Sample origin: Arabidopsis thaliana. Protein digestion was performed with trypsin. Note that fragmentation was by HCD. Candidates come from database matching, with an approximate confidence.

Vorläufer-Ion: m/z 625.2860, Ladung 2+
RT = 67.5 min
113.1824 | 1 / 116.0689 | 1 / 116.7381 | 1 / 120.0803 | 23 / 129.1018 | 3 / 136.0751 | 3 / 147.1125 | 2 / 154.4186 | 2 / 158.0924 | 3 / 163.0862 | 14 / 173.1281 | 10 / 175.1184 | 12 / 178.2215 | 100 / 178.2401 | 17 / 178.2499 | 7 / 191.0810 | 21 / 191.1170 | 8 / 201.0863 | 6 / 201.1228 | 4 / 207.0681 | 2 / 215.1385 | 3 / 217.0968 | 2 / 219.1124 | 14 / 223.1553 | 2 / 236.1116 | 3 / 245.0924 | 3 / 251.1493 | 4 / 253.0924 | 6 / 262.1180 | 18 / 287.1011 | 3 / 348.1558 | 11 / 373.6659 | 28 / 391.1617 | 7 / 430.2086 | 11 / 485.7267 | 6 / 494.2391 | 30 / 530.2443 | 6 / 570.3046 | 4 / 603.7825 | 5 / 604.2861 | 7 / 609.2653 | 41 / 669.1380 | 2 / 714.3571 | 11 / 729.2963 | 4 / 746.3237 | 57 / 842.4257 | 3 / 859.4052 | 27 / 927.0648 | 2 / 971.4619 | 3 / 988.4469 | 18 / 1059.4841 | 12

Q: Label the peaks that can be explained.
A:
175.1184 y1
494.2391 y4
609.2653 y5
746.3237 y6
373.6659 y6²⁺
859.4052 y7
430.2086 y7²⁺
988.4469 y8
1059.4841 y9
530.2443 y9²⁺
191.0810 b1
262.1180 b2
391.1617 b3
158.0924 y1-NH3
729.2963 y6-NH3
485.7267 y8-H2O²⁺
163.0862 a1
201.0863 internal-AE
223.1553 internal-LH-CO
251.1493 internal-LH
253.0924 internal-HD
120.0803 immonium F

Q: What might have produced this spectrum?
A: [Carbamyl]-FAELHDTSMR - strong

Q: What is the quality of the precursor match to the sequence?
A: +1.4 ppm, based on a calculated m/z of 625.2851.

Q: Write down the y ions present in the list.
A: y1, y4, y5, y6, y7, y8 and y9.

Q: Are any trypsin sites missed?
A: No missed cleavages.